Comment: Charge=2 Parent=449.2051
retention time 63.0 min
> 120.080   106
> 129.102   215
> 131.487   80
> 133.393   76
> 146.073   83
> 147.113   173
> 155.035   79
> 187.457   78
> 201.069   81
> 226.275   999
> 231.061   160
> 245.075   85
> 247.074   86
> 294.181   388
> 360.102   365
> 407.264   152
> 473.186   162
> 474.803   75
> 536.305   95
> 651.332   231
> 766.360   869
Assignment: MDDELFK
Assignment confidence: very high
Molecular formula: C39H60N8O14S; Explained intensity: 67%; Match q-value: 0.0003; From protein: Eukaryotic translation initiation factor 3 subunit C (CHLRE_04g217550v5, A0A2K3DTD5); Taxon: Chlamydomonas reinhardtii; Stretches of unproven order: none
Peak identities:
> 120.080   106 <F immonium>
> 129.102   215 <y1-H2O>
> 131.487   80 <none>
> 133.393   76 <none>
> 146.073   83 <none>
> 147.113   173 <y1>
> 155.035   79 <none>
> 187.457   78 <none>
> 201.069   81 <none>
> 226.275   999 <none>
> 231.061   160 <internal DD>
> 245.075   85 <internal DE>
> 247.074   86 <b2>
> 294.181   388 <y2>
> 360.102   365 <internal DDE>
> 407.264   152 <y3>
> 473.186   162 <internal DDEL>
> 474.803   75 <none>
> 536.305   95 <y4>
> 651.332   231 <y5>
> 766.360   869 <y6>

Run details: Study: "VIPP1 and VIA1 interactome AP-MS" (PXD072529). The study covers Synechocystis sp. PCC 6803 and Chlamydomonas reinhardtii. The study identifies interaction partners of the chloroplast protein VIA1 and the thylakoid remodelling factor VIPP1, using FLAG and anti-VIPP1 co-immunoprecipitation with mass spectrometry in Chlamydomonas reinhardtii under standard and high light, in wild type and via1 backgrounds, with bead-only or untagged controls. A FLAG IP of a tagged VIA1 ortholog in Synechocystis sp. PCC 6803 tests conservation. Conditions of this sample: extract: co-immunoprecipitation eluate, in-gel trypsin digest. Cleavage enzyme: trypsin. How were the ions fragmented? By HCD.